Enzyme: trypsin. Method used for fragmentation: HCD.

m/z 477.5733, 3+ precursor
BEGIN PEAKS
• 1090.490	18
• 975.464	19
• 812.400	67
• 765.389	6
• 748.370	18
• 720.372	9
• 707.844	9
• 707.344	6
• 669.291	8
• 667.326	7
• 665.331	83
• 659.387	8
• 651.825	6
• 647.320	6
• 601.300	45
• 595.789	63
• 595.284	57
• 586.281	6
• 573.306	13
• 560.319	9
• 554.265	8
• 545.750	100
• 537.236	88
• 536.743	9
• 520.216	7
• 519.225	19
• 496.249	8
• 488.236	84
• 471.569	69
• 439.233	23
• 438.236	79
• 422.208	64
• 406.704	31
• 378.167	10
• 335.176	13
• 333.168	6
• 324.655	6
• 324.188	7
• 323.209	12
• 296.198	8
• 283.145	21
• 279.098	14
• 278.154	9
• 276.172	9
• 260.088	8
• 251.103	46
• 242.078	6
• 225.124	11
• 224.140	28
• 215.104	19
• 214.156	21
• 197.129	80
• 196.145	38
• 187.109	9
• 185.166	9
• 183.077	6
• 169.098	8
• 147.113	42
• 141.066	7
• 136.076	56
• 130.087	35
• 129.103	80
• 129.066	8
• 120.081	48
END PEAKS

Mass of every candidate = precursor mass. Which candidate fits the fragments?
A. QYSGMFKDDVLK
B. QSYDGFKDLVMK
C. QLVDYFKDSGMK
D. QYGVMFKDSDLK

C, peptide QLVDYFKDSGMK. Ion types: b and y; matched: 2 for A, 3 for B, 15 for C and 2 for D.

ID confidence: 99%
Annotated peaks: 147.113 [y1], 278.154 [y2], 335.176 [y3], 422.208 [y4], 537.236 [y5], 665.331 [y6], 333.168 [y6 2+], 812.400 [y7], 406.704 [y7 2+], 975.464 [y8], 488.236 [y8 2+], 1090.490 [y9], 545.750 [y9 2+], 595.284 [y10 2+], 651.825 [y11 2+], 129.103 [y1-H2O], 130.087 [y1-NH3], 519.225 [y5-H2O], 647.320 [y6-H2O], 324.655 [y6-NH3 2+], 536.743 [y9-H2O 2+], 586.281 [y10-H2O 2+], 224.140 [b2-H2O], 225.124 [b2-NH3], 323.209 [b3-H2O], 438.236 [b4-H2O], 601.300 [b5-H2O], 748.370 [b6-H2O], 439.233 [b7-NH3 2+], 496.249 [b8-H2O 2+], 214.156 [a2], 471.569 [p-H2O 3+], 187.109 [internal VD-CO], 215.104 [internal VD], 242.078 [internal DSG-H2O], 251.103 [internal DY-CO], 260.088 [internal DSG], 276.172 [internal FK], 279.098 [internal DY], 378.167 [internal VDY], 554.265 [internal DYFK], 120.081 [imm F], 136.076 [imm Y], 595.789 [y10 2+ isotope]